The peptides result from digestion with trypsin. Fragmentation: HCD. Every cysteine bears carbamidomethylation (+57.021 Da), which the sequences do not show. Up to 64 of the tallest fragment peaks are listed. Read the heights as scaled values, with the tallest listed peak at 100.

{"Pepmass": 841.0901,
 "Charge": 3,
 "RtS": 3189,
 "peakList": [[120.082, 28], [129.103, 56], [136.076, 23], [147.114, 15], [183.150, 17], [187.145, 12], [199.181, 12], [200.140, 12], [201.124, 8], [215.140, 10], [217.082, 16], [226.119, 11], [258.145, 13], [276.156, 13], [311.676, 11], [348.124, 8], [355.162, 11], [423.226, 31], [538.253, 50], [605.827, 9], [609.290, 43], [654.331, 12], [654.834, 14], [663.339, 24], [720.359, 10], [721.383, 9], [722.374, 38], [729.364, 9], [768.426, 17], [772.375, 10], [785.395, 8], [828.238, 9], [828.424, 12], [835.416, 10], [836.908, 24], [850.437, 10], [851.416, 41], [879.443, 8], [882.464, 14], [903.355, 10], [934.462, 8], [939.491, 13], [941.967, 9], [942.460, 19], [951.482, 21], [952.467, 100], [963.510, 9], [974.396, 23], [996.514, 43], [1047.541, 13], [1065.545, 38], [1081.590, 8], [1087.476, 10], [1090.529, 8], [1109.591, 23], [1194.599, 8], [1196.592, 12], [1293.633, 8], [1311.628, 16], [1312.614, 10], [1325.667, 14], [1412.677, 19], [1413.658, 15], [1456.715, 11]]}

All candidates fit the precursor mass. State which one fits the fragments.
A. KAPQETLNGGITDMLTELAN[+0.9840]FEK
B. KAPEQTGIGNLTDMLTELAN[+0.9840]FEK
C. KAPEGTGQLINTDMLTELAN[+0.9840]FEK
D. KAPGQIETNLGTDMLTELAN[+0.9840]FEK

A, KAPQETLNGGITDMLTELAN[+0.9840]FEK. Matching b and y ions: 23 for A, 21 for B, 20 for C and 20 for D.

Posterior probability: 99%
Marked peaks:
120.082: imm F
129.103: y1-H2O
147.114: y1
187.145: internal TL-CO
200.140: b2
215.140: internal TL
217.082: internal TD
226.119: internal PQ
258.145: y2-H2O
276.156: y2
348.124: internal TDM
355.162: internal PQE
423.226: y3
538.253: y4
605.827: b12(2+)
609.290: y5
654.331: b13-H2O(2+)
654.834: b13-NH3(2+)
663.339: b13(2+)
722.374: y6
768.426: b7
785.395: b15(2+)
835.416: prec-NH3(3+)
851.416: y7
882.464: b8
934.462: y8-H2O
939.491: b9
952.467: y8
996.514: b10
1047.541: y9-H2O
1065.545: y9
1109.591: b11
1196.592: y10
1311.628: y11
1325.667: b13
1412.677: y12
1456.715: b14